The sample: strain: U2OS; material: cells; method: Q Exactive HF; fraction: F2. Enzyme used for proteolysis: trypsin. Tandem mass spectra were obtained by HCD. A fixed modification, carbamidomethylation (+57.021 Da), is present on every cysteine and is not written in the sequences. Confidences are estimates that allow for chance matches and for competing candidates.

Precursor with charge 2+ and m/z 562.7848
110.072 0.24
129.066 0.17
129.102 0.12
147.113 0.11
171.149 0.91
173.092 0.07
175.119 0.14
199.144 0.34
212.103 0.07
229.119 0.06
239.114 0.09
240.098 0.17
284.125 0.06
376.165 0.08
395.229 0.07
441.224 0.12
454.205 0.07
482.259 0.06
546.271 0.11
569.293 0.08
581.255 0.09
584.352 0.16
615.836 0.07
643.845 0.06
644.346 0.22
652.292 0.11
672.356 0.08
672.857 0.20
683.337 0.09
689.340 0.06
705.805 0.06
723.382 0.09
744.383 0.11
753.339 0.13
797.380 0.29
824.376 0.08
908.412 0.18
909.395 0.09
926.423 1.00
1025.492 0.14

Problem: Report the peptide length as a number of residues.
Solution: 10 amino acid residues.

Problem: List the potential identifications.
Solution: VVENNSSFTK - firm, 99%

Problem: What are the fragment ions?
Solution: 129.102 [y1-18]; 147.113 [y1]; 171.149 [a2]; 199.144 [b2]; 229.119 [internal VE]; 395.229 [y3]; 482.259 [y4]; 569.293 [y5]; 683.337 [y6]; 797.380 [y7]; 908.412 [y8-18]; 909.395 [y8-17]; 926.423 [y8]; 1025.492 [y9]

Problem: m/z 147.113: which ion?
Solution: Assignment for m/z 147.113: y1, i.e. the last residue (K), charge 1+.

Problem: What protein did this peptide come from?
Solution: N(6)-adenine-specific methyltransferase METTL4 (METTL4, Q8N3J2), residues 237 to 246.